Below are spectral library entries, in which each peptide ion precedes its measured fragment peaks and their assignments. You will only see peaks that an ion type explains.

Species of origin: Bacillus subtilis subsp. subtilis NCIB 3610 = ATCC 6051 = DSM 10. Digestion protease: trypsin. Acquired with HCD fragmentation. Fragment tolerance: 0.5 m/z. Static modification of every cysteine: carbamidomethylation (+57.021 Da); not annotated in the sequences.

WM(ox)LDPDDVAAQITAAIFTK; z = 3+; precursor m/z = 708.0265
```
334.06,33 [b2];
395.25,51 [y3];
445.29,23 [b7^2];
447.05,25 [b3];
508.18,61 [y4];
530.23,76 [b9^2];
650.46,30 [y6];
732.41,45 [y14^2];
751.30,84 [y7];
752.34,43 [y7 isotope];
864.41,71 [y8];
889.18,100 [b7];
988.16,30 [b8 or b18^2]
```
Probability: 99%

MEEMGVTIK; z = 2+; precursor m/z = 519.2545
```
233.11,100 [a2];
243.09,26 [b2-H2O or y2-NH3];
259.07,34 [y5^2];
261.04,74 [b2];
361.12,47 [y3];
372.15,53 [b3-H2O];
390.17,40 [b3];
500.17,13 [y5-NH3];
517.21,44 [y5];
648.34,38 [y6];
649.26,16 [y6 isotope];
759.34,15 [y7-H2O];
777.31,85 [y7];
888.38,17 [y8-H2O];
906.42,63 [y8]
```
Probability: 99%